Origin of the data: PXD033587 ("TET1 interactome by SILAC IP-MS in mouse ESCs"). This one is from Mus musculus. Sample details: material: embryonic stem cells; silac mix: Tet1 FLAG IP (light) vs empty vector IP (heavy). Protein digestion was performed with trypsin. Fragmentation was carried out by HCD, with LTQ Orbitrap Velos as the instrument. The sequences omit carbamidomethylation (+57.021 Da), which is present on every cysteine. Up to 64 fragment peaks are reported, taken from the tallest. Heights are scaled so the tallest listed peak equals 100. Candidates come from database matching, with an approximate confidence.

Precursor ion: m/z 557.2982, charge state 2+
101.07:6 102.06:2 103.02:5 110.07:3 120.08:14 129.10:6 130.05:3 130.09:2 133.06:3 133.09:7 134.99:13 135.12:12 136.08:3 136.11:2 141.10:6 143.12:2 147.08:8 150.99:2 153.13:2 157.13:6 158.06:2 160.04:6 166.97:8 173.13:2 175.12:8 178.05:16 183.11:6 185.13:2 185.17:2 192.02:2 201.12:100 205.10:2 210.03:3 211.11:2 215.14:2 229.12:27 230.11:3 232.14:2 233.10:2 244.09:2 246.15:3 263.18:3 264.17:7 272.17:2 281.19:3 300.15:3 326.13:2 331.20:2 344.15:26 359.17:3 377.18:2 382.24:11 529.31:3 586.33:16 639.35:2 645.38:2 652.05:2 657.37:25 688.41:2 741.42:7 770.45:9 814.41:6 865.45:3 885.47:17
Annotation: 153.13 [y1 +K[Label:13C(6)]], 281.19 [y2 +Q], 382.24 [y3 +T], 529.31 [y4 +F], 586.33 [y5 +G], 657.37 [y6 +A], 770.45 [y7 +I], 885.47 [y8 +D], 229.12 [b2 +DL], 344.15 [b3 +D], 135.12 [y1-H2O], 136.11 [y1-NH3], 263.18 [y2-H2O], 264.17 [y2-NH3], 639.35 [y6-H2O], 211.11 [b2-H2O], 326.13 [b3-H2O], 201.12 [a2], 157.13 [internal-IA-CO], 185.13 [internal-IA], 205.10 [internal-GF], 230.11 [internal-TQ], 300.15 [internal-DIA], 359.17 [internal-FTQ-H2O], 377.18 [internal-FTQ], 101.07 [imm(Q)], 120.08 [imm(F)]
Ranking:
1. DLDIAGFTQK[Label:13C(6)]: almost certain
Elemental formula: C43[13C]6H78N12O17
Error: +0.8 ppm
Intensity explained: 66%
Cleavages seen: 8 of 9
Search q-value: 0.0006
Protein match: Unconventional myosin-XVIIIa (Myo18a, Q9JMH9)
Residues: 1502-1511
Protein's organism: Mus musculus
Neutral mass: 1112.582 Da